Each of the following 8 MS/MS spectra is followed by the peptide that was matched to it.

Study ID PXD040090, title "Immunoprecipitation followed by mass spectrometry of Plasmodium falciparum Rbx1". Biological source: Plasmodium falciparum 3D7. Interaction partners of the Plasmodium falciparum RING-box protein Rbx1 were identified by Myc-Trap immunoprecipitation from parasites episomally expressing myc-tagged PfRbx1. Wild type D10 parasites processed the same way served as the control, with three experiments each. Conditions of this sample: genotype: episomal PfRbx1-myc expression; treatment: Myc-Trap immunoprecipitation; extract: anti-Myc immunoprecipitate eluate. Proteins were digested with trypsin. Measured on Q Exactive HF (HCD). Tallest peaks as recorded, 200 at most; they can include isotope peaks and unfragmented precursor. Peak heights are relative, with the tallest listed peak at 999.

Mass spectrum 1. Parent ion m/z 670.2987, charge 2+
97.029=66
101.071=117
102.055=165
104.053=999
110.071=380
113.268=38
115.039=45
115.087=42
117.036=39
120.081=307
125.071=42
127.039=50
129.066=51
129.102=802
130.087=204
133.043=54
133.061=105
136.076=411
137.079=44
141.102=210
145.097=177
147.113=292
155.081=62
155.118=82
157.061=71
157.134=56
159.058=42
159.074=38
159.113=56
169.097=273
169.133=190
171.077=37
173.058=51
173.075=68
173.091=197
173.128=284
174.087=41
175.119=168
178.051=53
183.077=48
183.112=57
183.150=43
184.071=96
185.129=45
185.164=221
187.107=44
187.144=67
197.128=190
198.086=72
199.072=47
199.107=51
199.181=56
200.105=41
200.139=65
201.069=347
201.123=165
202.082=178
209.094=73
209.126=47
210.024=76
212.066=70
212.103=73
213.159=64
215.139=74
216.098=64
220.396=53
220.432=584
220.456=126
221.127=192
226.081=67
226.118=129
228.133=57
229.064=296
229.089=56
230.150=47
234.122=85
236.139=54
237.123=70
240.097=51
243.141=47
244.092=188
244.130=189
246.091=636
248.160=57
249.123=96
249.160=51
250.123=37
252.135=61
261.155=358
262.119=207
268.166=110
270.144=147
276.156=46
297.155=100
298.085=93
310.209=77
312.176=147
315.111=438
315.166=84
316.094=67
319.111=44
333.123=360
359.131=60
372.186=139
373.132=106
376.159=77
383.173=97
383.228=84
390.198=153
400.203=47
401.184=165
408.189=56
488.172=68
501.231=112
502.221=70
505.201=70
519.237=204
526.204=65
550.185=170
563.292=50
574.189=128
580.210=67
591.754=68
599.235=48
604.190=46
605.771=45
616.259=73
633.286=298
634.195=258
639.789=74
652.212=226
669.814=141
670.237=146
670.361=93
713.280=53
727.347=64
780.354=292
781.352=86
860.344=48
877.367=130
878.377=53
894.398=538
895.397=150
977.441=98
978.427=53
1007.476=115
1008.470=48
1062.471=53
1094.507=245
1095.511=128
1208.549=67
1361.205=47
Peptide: MNSINFNEENK
Reliability: almost certain
Molecular formula: C55H86N16O21S; Error: -3.4 ppm; From protein: histone acetyltransferase (PF3D7_0823300, Q8IB67); Location: 408-418; Taxon: Plasmodium falciparum; Precursor neutral mass: 1338.583 Da; Order not shown by the fragments: none
Fragment assignments: 102.055 is immonium E, 104.053 is immonium M, 120.081 is immonium F, 129.102 is y1-H2O, 130.087 is y1-NH3, 147.113 is y1, 229.064 is b2-NH3, 244.130 is y2-NH3, 246.091 is b2, 261.155 is y2, 297.155 is int NSI-H2O, 315.111 is b3-H2O, 315.166 is int NSI, 316.094 is b3-NH3, 333.123 is b3, 372.186 is y3-H2O, 376.159 is int NFN, 390.198 is y3, 501.231 is y4-H2O, 502.221 is y4-NH3, 505.201 is int NFNE, 519.237 is y4, 616.259 is y5-NH3, 633.286 is y5, 780.354 is y6, 781.352 is y6 M+1, 877.367 is y7-NH3, 878.377 is y7-NH3 M+1, 894.398 is y7, 895.397 is y7 M+1, 1007.476 is y8, 1094.507 is y9, 1095.511 is y9 M+1, 1208.549 is y10

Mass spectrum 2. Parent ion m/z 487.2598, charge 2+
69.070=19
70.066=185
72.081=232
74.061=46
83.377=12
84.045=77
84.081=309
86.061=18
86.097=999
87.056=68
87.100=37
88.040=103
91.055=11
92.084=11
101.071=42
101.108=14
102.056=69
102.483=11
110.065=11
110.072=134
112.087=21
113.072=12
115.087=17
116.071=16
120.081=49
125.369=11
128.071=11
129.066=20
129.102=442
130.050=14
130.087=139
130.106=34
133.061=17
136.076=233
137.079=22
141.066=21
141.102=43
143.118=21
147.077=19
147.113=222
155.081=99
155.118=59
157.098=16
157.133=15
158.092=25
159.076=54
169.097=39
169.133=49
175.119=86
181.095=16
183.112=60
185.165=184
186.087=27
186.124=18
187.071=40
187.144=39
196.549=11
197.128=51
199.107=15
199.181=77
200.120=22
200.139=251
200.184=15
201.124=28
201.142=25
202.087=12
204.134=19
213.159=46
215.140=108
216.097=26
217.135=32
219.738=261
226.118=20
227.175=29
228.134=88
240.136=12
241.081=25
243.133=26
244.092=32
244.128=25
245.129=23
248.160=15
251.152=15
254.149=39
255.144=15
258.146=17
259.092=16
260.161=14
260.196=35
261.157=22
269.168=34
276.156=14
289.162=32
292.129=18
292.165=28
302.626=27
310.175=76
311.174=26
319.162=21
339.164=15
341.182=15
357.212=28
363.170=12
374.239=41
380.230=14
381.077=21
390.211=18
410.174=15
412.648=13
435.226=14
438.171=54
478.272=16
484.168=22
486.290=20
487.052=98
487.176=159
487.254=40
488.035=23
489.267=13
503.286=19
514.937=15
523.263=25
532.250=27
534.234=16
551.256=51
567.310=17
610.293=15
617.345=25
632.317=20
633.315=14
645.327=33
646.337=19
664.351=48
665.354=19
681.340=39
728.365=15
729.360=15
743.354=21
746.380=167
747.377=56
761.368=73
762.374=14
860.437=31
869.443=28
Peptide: LVEEENIK
Reliability: highly likely
Molecular formula: C42H72N10O16; Error: -7.9 ppm; From protein: Bromodomain protein 1 (PF3D7_1033700, Q8IJ72); Location: 455-462; Taxon: Plasmodium falciparum; Precursor neutral mass: 972.505 Da; Order not shown by the fragments: none
Fragment assignments: 72.081 is immonium V, 84.045 is immonium E-H2O, 84.081 is immonium K-NH3, 86.097 is immonium L/I, 87.056 is immonium N, 87.100 is immonium L/I M+1, 101.108 is immonium K, 102.056 is immonium E, 129.102 is y1-H2O, 130.087 is y1-NH3, 130.106 is y1-H2O M+1, 147.113 is y1, 185.165 is a2, 213.159 is b2, 260.196 is y2, 357.212 is y3-NH3, 374.239 is y3, 503.286 is y4, 743.354 is y6-H2O, 761.368 is y6, 762.374 is y6 M+1, 860.437 is y7

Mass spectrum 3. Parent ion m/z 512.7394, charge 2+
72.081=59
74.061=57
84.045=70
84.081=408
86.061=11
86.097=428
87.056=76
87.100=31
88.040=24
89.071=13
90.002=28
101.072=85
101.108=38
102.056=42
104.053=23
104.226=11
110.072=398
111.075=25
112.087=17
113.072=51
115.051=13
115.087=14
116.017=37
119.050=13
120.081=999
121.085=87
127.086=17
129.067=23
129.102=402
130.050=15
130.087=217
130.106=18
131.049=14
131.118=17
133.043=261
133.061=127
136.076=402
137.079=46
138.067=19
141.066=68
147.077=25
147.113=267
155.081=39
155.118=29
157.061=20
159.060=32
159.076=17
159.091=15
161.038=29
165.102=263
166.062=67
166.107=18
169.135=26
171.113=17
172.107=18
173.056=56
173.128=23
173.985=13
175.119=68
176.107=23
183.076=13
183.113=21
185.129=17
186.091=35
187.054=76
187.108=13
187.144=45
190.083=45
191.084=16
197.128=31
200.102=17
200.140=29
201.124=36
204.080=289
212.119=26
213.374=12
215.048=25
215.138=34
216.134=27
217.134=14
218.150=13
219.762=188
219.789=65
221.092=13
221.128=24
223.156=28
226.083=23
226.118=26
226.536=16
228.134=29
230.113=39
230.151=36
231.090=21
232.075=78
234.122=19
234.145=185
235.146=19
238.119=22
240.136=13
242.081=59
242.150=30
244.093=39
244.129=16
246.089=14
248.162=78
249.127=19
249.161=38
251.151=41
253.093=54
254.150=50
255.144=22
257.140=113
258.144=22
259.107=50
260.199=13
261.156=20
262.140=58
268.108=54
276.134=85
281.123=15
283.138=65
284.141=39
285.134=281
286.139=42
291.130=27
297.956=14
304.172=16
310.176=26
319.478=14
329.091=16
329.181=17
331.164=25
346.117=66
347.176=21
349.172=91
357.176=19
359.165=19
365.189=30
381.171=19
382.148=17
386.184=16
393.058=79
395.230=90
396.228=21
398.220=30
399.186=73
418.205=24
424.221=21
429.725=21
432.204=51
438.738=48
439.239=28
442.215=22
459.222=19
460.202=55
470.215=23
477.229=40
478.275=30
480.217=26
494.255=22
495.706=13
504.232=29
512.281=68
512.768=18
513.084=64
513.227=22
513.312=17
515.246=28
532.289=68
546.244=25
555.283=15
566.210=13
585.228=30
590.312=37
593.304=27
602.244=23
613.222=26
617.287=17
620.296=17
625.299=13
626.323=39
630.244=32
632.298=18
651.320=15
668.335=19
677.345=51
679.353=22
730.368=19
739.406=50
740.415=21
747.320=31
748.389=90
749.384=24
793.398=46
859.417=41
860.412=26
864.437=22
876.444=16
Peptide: C[+57.0215]ANFHFTK
Reliability: almost certain
Molecular formula: C46H65N13O12S; Error: +4.5 ppm; From protein: Vesicle-fusing ATPase (PF3D7_0303000, O77313); Location: 591-598; Taxon: Plasmodium falciparum; Precursor neutral mass: 1023.464 Da; Order not shown by the fragments: none
Fragment assignments: 74.061 is immonium T, 84.081 is immonium K-NH3, 87.056 is immonium N, 101.108 is immonium K, 110.072 is immonium H, 111.075 is immonium H M+1, 120.081 is immonium F, 121.085 is immonium F M+1, 129.102 is y1-H2O, 130.087 is y1-NH3, 130.106 is y1-H2O M+1, 133.043 is a1, 147.113 is y1, 204.080 is a2, 230.151 is y2-H2O, 232.075 is b2, 248.162 is y2, 329.091 is b3-NH3, 346.117 is b3, 386.184 is int HFT, 395.230 is y3, 432.204 is int FHF, 470.215 is int ANFH, 532.289 is y4, 546.244 is int NFHF, 613.222 is b5-NH3, 630.244 is b5, 679.353 is y5, 793.398 is y6, 864.437 is y7

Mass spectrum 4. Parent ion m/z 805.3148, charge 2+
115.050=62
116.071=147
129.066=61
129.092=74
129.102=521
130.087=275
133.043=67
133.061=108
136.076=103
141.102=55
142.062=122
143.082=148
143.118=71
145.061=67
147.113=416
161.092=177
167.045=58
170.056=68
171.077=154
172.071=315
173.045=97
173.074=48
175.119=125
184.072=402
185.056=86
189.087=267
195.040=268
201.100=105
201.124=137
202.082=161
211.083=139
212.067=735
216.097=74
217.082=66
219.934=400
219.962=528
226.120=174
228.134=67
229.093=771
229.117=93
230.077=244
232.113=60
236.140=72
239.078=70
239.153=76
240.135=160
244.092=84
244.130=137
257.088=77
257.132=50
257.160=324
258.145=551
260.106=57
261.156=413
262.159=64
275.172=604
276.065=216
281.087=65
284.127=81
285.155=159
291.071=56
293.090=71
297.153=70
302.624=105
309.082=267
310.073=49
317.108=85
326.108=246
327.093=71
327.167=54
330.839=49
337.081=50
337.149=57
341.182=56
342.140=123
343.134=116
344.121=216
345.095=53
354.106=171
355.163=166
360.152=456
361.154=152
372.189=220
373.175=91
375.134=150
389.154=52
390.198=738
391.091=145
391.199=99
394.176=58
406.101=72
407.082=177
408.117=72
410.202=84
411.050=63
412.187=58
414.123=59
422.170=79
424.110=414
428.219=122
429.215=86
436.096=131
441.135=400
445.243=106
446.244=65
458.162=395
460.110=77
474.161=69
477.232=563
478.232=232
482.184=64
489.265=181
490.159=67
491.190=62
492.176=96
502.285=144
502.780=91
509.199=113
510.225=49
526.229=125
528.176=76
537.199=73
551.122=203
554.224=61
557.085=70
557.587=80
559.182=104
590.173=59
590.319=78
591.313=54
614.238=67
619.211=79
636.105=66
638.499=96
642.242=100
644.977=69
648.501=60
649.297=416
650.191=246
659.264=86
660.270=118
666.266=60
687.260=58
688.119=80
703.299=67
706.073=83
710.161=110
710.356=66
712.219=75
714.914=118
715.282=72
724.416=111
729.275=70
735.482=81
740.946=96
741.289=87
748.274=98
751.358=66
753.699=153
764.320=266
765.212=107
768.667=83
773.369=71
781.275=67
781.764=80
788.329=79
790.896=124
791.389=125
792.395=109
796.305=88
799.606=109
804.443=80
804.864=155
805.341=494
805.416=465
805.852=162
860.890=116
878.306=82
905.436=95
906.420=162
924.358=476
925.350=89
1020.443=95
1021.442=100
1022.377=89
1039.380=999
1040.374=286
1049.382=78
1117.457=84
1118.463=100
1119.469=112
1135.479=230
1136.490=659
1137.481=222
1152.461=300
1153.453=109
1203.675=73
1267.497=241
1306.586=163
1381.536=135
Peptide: NNNDIDC[+57.0215]DC[+57.0215]VDQK
Reliability: almost certain
Molecular formula: C60H96N20O28S2; Error: +0.4 ppm; From protein: Hydroxymethyldihydropterin pyrophosphokinase-dihydropteroate synthase (PF3D7_0810800, Q8IAU3); Location: 273-285; Taxon: Plasmodium falciparum; Precursor neutral mass: 1608.615 Da; Order not shown by the fragments: none
Fragment assignments: 129.102 is y1-H2O, 130.087 is y1-NH3, 133.043 is immonium C(cam), 147.113 is y1, 201.100 is a2, 211.083 is b2-H2O, 212.067 is b2-NH3, 229.093 is b2, 257.160 is y2-H2O, 258.145 is y2-NH3, 275.172 is y2, 326.108 is b3-NH3, 343.134 is b3, 344.121 is int NND, 372.189 is y3-H2O, 373.175 is y3-NH3, 375.134 is int DC[+57.0215]V, 390.198 is y3, 391.091 is int DC[+57.0215]D, 391.199 is y3 M+1, 436.096 is int C[+57.0215]DC[+57.0215], 441.135 is b4-NH3, 458.162 is b4, 489.265 is y4, 490.159 is int DC[+57.0215]VD, 551.122 is int DC[+57.0215]DC[+57.0215], 554.224 is b5-NH3, 649.297 is y5, 764.320 is y6, 796.305 is precursor-H2O^2, 924.358 is y7, 1039.380 is y8, 1040.374 is y8 M+1, 1152.461 is y9, 1267.497 is y10, 1381.536 is y11

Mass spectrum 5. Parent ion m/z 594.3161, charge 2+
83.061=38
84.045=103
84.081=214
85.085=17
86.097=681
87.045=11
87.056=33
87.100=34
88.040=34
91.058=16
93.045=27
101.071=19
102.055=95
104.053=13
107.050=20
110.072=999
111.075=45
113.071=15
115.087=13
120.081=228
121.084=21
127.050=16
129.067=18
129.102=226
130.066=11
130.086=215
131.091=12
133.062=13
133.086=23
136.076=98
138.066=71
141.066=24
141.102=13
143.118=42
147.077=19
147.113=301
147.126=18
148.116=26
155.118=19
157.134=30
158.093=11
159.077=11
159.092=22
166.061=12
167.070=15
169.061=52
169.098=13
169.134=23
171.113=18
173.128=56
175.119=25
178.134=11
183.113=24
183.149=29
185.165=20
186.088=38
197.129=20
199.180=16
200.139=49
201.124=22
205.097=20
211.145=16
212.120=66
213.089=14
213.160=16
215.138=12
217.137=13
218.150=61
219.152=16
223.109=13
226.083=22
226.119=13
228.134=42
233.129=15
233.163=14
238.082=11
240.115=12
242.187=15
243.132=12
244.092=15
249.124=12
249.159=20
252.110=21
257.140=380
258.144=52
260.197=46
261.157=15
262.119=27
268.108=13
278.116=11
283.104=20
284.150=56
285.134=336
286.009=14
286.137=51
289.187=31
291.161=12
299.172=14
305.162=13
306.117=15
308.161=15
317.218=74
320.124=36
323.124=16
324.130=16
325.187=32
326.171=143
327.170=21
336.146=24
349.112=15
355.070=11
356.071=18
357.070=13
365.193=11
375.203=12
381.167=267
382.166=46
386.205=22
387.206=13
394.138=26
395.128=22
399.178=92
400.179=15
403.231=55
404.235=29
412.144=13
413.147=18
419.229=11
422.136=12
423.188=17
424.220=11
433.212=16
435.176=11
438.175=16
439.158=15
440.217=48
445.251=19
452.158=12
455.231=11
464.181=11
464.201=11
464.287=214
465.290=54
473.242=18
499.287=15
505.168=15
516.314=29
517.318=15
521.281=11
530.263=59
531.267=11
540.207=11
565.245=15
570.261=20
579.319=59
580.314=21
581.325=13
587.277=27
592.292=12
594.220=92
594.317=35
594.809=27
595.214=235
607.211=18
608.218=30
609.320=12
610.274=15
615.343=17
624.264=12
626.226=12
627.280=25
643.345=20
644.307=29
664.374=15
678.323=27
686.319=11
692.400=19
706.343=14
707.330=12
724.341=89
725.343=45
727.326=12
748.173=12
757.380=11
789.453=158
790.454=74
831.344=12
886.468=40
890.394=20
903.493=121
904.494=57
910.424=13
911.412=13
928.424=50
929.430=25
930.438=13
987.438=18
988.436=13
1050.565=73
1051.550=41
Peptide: HFNPLDFGIK
Reliability: almost certain
Molecular formula: C57H82N14O14; Error: +3.5 ppm; From protein: Protein LTV1 homolog (PF3D7_0214400, O96224); Location: 52-61; Taxon: Plasmodium falciparum; Precursor neutral mass: 1186.618 Da; Order not shown by the fragments: none
Fragment assignments: 84.081 is immonium K-NH3, 85.085 is immonium K-NH3 M+1, 86.097 is immonium L/I, 87.056 is immonium N, 87.100 is immonium L/I M+1, 88.040 is immonium D, 110.072 is immonium H, 111.075 is immonium H M+1, 120.081 is immonium F, 121.084 is immonium F M+1, 129.102 is y1-H2O, 130.086 is y1-NH3, 131.091 is y1-NH3 M+1, 143.118 is int GI-CO, 147.113 is y1, 148.116 is y1 M+1, 171.113 is int GI, 183.149 is int PL-CO, 205.097 is int FG, 211.145 is int PL, 242.187 is y2-H2O, 257.140 is a2, 258.144 is a2 M+1, 260.197 is y2, 262.119 is int FN, 285.134 is b2, 286.137 is b2 M+1, 305.162 is b5^2, 317.218 is y3, 320.124 is int DFG, 325.187 is int NPL, 326.171 is int PLD, 381.167 is b3-H2O, 399.178 is b3, 400.179 is b3 M+1, 440.217 is int NPLD, 464.287 is y4, 465.290 is y4 M+1, 473.242 is int PLDF, 530.263 is int PLDFG, 531.267 is int PLDFG M+1, 579.319 is y5, 592.292 is b5-NH3, 594.317 is precursor^2, 609.320 is b5, 643.345 is int PLDFGI, 692.400 is y6, 724.341 is b6, 725.343 is b6 M+1, 789.453 is y7, 790.454 is y7 M+1, 886.468 is y8-NH3, 903.493 is y8, 904.494 is y8 M+1, 910.424 is b8-H2O, 911.412 is b8-NH3, 928.424 is b8, 929.430 is b8 M+1, 930.438 is b8 M+2, 1050.565 is y9

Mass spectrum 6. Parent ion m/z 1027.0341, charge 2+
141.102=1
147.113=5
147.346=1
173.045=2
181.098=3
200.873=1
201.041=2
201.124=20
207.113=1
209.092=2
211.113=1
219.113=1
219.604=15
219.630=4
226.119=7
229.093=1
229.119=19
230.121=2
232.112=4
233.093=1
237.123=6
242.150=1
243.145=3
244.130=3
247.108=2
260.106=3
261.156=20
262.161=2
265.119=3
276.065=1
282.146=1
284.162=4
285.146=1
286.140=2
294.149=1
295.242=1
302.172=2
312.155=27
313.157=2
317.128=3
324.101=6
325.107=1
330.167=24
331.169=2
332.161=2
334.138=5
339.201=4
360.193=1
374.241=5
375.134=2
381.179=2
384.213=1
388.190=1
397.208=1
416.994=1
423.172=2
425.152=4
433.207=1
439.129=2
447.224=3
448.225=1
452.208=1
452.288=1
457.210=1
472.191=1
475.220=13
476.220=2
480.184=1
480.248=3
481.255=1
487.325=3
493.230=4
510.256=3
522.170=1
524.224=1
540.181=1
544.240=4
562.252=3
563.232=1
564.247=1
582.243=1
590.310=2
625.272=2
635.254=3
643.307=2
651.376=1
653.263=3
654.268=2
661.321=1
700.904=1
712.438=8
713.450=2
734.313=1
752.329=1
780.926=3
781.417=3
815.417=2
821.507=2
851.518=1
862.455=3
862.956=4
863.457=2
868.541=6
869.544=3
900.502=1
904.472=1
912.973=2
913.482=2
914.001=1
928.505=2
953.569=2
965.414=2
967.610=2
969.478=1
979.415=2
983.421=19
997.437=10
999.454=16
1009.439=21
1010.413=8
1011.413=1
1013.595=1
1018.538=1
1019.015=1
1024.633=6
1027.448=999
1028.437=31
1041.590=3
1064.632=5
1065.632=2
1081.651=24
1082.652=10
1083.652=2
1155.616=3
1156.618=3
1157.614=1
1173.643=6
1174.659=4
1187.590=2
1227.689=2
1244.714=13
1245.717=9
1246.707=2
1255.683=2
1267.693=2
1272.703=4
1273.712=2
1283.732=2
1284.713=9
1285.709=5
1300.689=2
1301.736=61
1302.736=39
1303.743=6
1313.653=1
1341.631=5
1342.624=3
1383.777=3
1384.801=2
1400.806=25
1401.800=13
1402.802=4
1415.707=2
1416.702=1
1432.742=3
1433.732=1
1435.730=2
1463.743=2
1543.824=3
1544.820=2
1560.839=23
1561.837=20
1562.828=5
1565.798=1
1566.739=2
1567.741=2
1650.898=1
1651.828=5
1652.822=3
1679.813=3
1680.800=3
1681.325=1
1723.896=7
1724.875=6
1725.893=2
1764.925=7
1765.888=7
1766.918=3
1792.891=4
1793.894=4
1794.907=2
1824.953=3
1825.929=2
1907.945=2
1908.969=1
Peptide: DLTYC[+57.0215]VGYGGVRPQLINK
Reliability: almost certain
Molecular formula: C91H145N25O27S; Error: +3.6 ppm; From protein: Malate:quinone oxidoreductase (PF3D7_0616800, C6KT09); Location: 435-452; Taxon: Plasmodium falciparum; Precursor neutral mass: 2052.054 Da; Order not shown by the fragments: D1-L2, P13-Q14
Fragment assignments: 147.113 is y1, 201.124 is a2, 226.119 is int PQ, 229.119 is b2, 230.121 is b2 M+1, 232.112 is int C[+57.0215]V-CO, 237.123 is int TY-CO, 242.150 is int QL, 243.145 is y2-H2O, 244.130 is y2-NH3, 247.108 is int TY-H2O, 260.106 is int C[+57.0215]V, 261.156 is y2, 262.161 is y2 M+1, 265.119 is int TY, 302.172 is a3, 312.155 is b3-H2O, 313.157 is b3-H2O M+1, 317.128 is int C[+57.0215]VG, 324.101 is int YC[+57.0215], 325.107 is int YC[+57.0215] M+1, 330.167 is b3, 331.169 is b3 M+1, 339.201 is int PQL, 374.241 is y3, 423.172 is int YC[+57.0215]V, 425.152 is int TYC[+57.0215], 452.288 is int PQLI, 475.220 is b4-H2O, 476.220 is b4-H2O M+1, 487.325 is y4, 493.230 is b4, 635.254 is b5-H2O, 651.376 is y12^2, 653.263 is b5, 654.268 is b5 M+1, 700.904 is y13^2, 712.438 is y6, 734.313 is b6-H2O, 752.329 is b6, 780.926 is y14^2, 851.518 is y7-NH3, 862.455 is y15^2, 862.956 is y15^2 M+1, 863.457 is y15^2 M+2, 868.541 is y7, 869.544 is y7 M+1, 904.472 is y16-NH3^2, 912.973 is y16^2, 913.482 is y16^2 M+1, 967.610 is y8, 1024.633 is y9, 1064.632 is y10-NH3, 1065.632 is y10-NH3 M+1, 1081.651 is y10, 1082.652 is y10 M+1, 1083.652 is y10 M+2, 1227.689 is y11-NH3, 1244.714 is y11, 1245.717 is y11 M+1, 1284.713 is y12-NH3, 1285.709 is y12-NH3 M+1, 1301.736 is y12, 1302.736 is y12 M+1, 1303.743 is y12 M+2, 1341.631 is b12, 1342.624 is b12 M+1, 1383.777 is y13-NH3, 1400.806 is y13, 1401.800 is y13 M+1, 1402.802 is y13 M+2, 1543.824 is y14-NH3, 1544.820 is y14-NH3 M+1, 1560.839 is y14, 1561.837 is y14 M+1, 1562.828 is y14 M+2, 1566.739 is b14, 1567.741 is b14 M+1, 1651.828 is a15, 1652.822 is a15 M+1, 1679.813 is b15, 1723.896 is y15, 1764.925 is a16, 1792.891 is b16, 1793.894 is b16 M+1, 1794.907 is b16 M+2, 1824.953 is y16

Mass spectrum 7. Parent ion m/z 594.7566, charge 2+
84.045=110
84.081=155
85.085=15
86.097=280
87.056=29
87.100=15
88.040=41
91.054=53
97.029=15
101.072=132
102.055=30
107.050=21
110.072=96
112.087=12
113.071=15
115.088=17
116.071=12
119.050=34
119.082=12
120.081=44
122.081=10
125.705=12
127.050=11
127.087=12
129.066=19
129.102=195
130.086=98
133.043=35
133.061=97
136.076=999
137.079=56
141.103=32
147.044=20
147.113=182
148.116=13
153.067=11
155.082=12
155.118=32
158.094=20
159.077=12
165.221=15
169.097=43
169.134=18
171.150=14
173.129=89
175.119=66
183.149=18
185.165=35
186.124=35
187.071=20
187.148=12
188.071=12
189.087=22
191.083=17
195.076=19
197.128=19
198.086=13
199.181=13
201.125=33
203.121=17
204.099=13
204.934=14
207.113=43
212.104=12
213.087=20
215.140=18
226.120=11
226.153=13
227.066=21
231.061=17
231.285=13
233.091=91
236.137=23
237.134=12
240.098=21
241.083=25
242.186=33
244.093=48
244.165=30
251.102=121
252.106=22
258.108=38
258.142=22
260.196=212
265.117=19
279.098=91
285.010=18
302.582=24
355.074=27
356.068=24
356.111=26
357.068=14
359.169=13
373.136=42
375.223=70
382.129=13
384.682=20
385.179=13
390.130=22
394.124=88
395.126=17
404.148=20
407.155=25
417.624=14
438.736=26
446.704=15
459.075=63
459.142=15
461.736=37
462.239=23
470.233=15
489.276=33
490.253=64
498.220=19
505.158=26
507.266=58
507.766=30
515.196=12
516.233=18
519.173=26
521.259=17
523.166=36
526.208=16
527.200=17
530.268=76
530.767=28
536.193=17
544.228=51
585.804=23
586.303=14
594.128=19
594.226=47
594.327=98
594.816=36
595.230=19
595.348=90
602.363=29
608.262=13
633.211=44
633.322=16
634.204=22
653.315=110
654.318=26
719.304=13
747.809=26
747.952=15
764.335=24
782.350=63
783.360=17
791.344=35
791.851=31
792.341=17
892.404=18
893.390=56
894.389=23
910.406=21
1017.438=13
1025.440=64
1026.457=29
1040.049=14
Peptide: YDQEYDDIK
Reliability: almost certain
Molecular formula: C52H73N11O21; Error: +0.3 ppm; From protein: Heat shock protein 90, putative (PF3D7_1443900, Q8IL32); Location: 296-304; Taxon: Plasmodium falciparum; Precursor neutral mass: 1187.499 Da; Order not shown by the fragments: none
Fragment assignments: 84.045 is immonium E-H2O, 84.081 is immonium K-NH3, 85.085 is immonium K-NH3 M+1, 86.097 is immonium L/I, 87.100 is immonium L/I M+1, 88.040 is immonium D, 101.072 is immonium Q, 102.055 is immonium E, 129.102 is y1-H2O, 130.086 is y1-NH3, 136.076 is immonium Y, 137.079 is immonium Y M+1, 147.113 is y1, 148.116 is y1 M+1, 231.061 is int DD, 240.098 is int QE-H2O, 242.186 is y2-H2O, 244.093 is int DQ, 251.102 is a2, 252.106 is a2 M+1, 258.108 is int QE, 260.196 is y2, 279.098 is b2, 373.136 is int DQE, 375.223 is y3, 390.130 is b3-NH3, 394.124 is int YDD, 395.126 is int YDD M+1, 407.155 is b3, 446.704 is y7-H2O^2, 490.253 is y4, 519.173 is b4-NH3, 523.166 is int EYDD, 536.193 is b4, 653.315 is y5, 654.318 is y5 M+1, 764.335 is y6-H2O, 782.350 is y6, 783.360 is y6 M+1, 892.404 is y7-H2O, 893.390 is y7-NH3, 894.389 is y7-NH3 M+1, 910.406 is y7, 1025.440 is y8

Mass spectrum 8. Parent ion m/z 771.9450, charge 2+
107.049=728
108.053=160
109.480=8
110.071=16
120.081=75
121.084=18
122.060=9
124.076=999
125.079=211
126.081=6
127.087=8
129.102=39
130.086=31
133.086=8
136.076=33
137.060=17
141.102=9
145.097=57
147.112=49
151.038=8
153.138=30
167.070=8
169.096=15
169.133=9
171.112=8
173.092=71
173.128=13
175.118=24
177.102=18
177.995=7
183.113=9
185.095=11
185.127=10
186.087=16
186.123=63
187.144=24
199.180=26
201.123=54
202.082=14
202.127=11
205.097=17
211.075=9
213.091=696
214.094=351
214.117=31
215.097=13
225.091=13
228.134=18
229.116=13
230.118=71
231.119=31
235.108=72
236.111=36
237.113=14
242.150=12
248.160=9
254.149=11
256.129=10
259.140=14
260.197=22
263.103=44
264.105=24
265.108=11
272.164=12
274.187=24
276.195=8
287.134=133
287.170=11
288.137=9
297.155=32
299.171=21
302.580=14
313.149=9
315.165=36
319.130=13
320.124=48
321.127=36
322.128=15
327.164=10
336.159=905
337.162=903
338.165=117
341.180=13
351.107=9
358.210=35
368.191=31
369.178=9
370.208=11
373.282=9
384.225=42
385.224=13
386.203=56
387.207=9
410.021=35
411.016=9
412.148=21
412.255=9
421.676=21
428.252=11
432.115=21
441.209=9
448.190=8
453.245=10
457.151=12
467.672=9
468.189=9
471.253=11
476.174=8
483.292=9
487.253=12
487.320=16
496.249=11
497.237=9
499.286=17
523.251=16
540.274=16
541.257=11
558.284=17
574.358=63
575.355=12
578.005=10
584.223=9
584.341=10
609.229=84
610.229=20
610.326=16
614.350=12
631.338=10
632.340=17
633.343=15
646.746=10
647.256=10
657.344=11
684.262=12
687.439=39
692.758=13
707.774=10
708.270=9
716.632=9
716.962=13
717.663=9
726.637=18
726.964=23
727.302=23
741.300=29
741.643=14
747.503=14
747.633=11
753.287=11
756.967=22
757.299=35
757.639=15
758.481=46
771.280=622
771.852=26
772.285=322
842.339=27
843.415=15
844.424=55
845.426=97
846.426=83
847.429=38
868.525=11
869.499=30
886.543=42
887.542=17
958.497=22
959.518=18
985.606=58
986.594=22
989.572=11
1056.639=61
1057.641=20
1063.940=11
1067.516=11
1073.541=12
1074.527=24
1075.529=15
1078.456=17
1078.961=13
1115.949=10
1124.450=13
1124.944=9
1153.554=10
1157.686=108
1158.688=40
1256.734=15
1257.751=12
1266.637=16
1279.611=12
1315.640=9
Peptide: TANVTAVQAISNILK
Reliability: almost certain
Molecular formula: C67H119N19O22; Error: -1.5 ppm; From protein: T-complex protein 1 subunit alpha (PF3D7_1132200, Q8II43); Location: 17-31; Taxon: Plasmodium falciparum; Precursor neutral mass: 1541.875 Da; Order not shown by the fragments: T1-A2
Fragment assignments: 129.102 is y1-H2O, 130.086 is y1-NH3, 145.097 is a2, 147.112 is y1, 173.092 is b2, 259.140 is a3, 260.197 is y2, 287.134 is b3, 288.137 is b3 M+1, 358.210 is a4, 368.191 is b4-H2O, 369.178 is b4-NH3, 373.282 is y3, 386.203 is b4, 387.207 is b4 M+1, 487.253 is b5, 487.320 is y4, 540.274 is b6-H2O, 541.257 is b6-NH3, 558.284 is b6, 574.358 is y5, 657.344 is b7, 687.439 is y6, 758.481 is y7, 868.525 is y8-H2O, 869.499 is y8-NH3, 886.543 is y8, 887.542 is y8 M+1, 985.606 is y9, 1056.639 is y10, 1057.641 is y10 M+1, 1157.686 is y11, 1158.688 is y11 M+1, 1256.734 is y12